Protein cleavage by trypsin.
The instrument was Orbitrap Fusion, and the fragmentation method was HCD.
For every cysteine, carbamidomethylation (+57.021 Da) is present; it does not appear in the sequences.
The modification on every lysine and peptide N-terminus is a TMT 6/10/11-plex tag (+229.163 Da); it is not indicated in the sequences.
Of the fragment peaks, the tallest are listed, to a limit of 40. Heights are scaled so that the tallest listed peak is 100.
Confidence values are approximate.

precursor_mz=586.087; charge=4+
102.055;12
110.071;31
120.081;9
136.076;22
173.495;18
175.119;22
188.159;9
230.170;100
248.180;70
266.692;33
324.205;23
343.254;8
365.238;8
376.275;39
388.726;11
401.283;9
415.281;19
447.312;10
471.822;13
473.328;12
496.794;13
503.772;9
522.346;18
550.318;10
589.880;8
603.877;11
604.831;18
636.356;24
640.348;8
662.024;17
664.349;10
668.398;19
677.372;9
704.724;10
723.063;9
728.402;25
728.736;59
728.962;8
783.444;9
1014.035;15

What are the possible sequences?
IKELTYQ[+0.9840]TEEDRK - 95%

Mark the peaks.
y1 = 376.275, y2++ = 266.692, y3++ = 324.205, y4++ = 388.726, y6++ = 503.772, b1 = 343.254, b3++ = 415.281, b4++ = 471.822, b5++ = 522.346, b6++ = 603.877, b7++ = 668.398, b9++ = 783.444, Imm-E = 102.055, Imm-Y = 136.076, cleaved tag = 230.170

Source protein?
Myosin-7 (MYH7, P79293), residues 1847 to 1859 (shared; other genes: 21).

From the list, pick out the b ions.
b1, b3, b4, b5, b6, b7 and b9.

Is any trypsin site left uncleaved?
2 left uncut: after K2 and R12.

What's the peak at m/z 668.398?
The annotation at m/z 668.398 is b7++, which stands for the first 7 residues (IKELTYQ), charge 2+.